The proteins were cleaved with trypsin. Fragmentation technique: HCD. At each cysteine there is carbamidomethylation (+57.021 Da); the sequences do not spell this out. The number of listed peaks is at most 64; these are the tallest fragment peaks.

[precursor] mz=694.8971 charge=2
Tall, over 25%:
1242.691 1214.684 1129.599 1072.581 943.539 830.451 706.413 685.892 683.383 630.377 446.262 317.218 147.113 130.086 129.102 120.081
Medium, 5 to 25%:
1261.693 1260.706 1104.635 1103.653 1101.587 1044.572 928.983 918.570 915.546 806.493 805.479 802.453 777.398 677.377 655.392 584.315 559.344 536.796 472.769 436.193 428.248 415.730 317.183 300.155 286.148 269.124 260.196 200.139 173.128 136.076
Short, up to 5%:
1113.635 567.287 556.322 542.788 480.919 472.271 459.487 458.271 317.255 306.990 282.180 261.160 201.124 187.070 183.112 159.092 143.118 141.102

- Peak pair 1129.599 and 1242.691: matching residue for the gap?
  The interval measures 113.092 and matches leucine or isoleucine (L/I), residue mass 113.084.

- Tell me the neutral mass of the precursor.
  1387.780 Da, where the mass equals 2 times (m/z − 1.00728).

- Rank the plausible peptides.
  ERGQLVFLEGLK (secure, 99%)

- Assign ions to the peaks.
  120.081 [Imm-F], 129.102 [y1-H2O], 130.086 [y1-NH3], 147.113 [y1], 187.070 [int(EG)], 260.196 [y2], 261.160 [int(FL)], 269.124 [b2-NH3], 286.148 [b2], 300.155 [int(LEG)], 317.218 [y3], 415.730 [b7(2+)], 428.248 [y4-H2O], 446.262 [y4], 472.271 [b8(2+)], 536.796 [b9(2+)], 556.322 [a5], 559.344 [y5], 567.287 [b5-NH3], 584.315 [b5], 630.377 [y11(2+)], 655.392 [a6], 683.383 [b6], 685.892 [parent-H2O(2+)], 706.413 [y6], 802.453 [a7], 805.479 [y7], 830.451 [b7], 915.546 [a8], 918.570 [y8], 943.539 [b8], 1072.581 [b9], 1103.653 [y10], 1129.599 [b10], 1214.684 [a11], 1242.691 [b11]